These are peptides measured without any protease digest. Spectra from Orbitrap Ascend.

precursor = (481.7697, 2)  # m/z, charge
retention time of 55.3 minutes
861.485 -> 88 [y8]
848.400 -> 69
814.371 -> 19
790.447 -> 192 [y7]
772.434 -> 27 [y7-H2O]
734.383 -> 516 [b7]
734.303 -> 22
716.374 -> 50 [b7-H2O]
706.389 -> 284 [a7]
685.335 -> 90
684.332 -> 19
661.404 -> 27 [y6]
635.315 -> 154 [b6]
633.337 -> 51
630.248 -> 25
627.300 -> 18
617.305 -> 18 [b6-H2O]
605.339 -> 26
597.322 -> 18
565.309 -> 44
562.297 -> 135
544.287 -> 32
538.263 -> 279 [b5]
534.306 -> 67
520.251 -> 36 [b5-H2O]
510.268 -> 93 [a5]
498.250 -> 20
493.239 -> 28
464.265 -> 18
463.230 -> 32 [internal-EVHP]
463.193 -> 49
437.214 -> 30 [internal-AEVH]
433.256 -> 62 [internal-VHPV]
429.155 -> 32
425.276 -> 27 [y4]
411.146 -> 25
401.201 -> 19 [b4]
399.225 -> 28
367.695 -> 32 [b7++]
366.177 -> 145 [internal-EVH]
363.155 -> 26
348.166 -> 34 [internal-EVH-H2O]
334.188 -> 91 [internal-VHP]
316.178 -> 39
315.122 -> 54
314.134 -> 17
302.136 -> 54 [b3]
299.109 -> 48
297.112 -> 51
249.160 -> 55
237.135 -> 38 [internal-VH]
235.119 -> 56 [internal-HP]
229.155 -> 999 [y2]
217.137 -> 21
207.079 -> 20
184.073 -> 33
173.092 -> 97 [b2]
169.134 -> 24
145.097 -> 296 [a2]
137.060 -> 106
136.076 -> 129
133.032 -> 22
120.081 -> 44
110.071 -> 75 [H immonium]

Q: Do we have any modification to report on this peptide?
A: The answer is no.

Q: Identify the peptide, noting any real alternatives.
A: TAEVHPVPL [very high, 99%]

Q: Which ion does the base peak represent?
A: m/z 229.155 is due to y2, that is, the last 2 residues (PL), charge 1+.

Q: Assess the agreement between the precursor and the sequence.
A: Taking 481.7689 as the calculated m/z, the error equals +1.6 ppm.

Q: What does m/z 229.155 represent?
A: Ion y2 is the peak at m/z 229.155: the last 2 residues (PL), charge 1+.